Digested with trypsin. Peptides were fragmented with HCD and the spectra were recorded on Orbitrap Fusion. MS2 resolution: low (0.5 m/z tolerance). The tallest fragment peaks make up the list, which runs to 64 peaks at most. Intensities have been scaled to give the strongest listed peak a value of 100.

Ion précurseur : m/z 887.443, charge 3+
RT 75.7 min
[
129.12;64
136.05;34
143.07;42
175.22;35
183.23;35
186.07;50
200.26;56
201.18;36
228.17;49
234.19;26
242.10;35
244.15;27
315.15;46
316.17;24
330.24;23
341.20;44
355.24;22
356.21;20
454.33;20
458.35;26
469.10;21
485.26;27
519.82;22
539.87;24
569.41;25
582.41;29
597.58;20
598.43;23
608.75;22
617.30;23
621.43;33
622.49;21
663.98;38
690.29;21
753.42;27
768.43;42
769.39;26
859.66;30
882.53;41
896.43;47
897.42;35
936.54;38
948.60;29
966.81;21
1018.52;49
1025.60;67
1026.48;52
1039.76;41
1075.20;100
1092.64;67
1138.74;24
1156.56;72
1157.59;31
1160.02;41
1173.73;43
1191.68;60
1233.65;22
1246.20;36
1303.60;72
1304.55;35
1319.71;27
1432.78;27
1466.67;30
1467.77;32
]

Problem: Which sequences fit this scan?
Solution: NAEMHKNKLQYFMEQFYGIIR - confident, 99%

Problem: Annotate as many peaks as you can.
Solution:
136.05,imm Y
175.22,y1
186.07,b2
315.15,b3
458.35,y4
597.58,b10 2+
621.43,y5
768.43,y6
769.39,y6 13C
896.43,y7
897.42,y7 13C
1025.60,y8
1026.48,y8 13C
1039.76,y16 2+
1156.56,y9
1157.59,y9 13C
1173.73,y18 2+
1303.60,y10
1304.55,y10 13C
1466.67,y11
1467.77,y11 13C

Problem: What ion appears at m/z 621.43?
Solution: That's y5 at m/z 621.43, in other words the last 5 residues (YGIIR), charge 1+.